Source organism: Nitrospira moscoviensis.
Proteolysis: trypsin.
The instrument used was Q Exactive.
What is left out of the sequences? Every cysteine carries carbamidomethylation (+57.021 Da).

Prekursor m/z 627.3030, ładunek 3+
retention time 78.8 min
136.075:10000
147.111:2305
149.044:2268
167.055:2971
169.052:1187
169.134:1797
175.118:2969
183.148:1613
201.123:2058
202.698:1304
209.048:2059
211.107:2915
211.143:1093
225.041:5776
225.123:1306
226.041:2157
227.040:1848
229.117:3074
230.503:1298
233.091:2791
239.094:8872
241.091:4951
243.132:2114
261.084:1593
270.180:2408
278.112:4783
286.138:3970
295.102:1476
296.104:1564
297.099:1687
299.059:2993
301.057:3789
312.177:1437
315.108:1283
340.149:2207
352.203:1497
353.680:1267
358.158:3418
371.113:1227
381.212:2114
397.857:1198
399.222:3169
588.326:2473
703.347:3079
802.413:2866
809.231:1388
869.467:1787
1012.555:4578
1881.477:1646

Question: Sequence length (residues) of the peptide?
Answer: Number of residues: 15.

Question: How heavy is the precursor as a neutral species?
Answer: With 1.00728 as the proton mass, (m/z − 1.00728) × 3 = 1878.887 Da.

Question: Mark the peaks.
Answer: 136.075 [Y immonium]; 175.118 [y1]; 261.084 [b2-NH3]; 278.112 [b2]; 312.177 [y2]; 588.326 [y4]; 703.347 [y5]; 802.413 [y6]; 1012.555 [y8]

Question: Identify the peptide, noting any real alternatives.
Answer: YNFADEQPLVDYLHR
Reliability: 99%
Lower-ranked matches: none found

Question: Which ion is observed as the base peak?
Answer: Peak at m/z 136.075, assigned Y immonium: the immonium ion of tyrosine.